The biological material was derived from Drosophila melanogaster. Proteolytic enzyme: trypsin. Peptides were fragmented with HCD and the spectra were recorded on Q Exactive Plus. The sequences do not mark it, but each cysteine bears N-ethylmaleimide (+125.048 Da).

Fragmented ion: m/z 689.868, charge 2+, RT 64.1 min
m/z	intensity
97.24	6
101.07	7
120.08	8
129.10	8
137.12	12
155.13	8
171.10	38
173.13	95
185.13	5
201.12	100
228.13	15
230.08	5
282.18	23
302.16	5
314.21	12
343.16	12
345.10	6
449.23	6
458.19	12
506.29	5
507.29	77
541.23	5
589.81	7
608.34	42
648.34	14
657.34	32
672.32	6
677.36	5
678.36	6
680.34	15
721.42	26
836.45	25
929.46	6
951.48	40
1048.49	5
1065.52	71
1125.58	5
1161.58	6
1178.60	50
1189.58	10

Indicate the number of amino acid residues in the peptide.
The peptide has 12 residues.

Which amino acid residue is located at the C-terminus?
Arginine, R.

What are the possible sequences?
TVINDDLTPQPR(+10.01)
Confidence in the match: 0.99
Lower-ranked matches: none

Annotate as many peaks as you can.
[(185.13, "y1"), (282.18, "y2"), (507.29, "y4"), (608.34, "y5"), (721.42, "y6"), (836.45, "y7"), (951.48, "y8"), (1065.52, "y9"), (1178.60, "y10"), (589.81, "y10++"), (201.12, "b2"), (314.21, "b3"), (1048.49, "y9-NH3"), (1161.58, "y10-NH3"), (173.13, "a2"), (228.13, "IN internal"), (230.08, "ND internal"), (343.16, "IND internal"), (345.10, "NDD internal"), (458.19, "INDD internal"), (101.07, "Imm-Q")]

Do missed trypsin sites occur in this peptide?
Zero.